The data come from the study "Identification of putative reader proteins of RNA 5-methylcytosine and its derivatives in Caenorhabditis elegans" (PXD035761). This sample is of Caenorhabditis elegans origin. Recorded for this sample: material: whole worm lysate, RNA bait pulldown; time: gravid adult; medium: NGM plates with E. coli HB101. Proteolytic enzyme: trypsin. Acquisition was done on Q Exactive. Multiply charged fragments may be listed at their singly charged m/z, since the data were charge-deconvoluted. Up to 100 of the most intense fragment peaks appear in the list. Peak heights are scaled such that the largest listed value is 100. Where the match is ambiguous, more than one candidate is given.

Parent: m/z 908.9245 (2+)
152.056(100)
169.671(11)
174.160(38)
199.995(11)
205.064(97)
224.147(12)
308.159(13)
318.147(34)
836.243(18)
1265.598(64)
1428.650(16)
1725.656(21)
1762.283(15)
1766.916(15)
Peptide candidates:
- GM[Oxidation]LAYSGLQEGEFAAEK (90%)
Modified residues: oxidation on M2
Molecular formula: C79H121N19O28S
Intensity explained: 45%
Cleavages seen: 4 of 16
Species: Caenorhabditis elegans
Precursor neutral mass: 1815.834 Da
Stretches of unproven order: G1-M2, S6-K17
Peak assignments:
m/z 205.06: b2
m/z 1265.60: y12
m/z 318.15: b3
m/z 1428.65: y13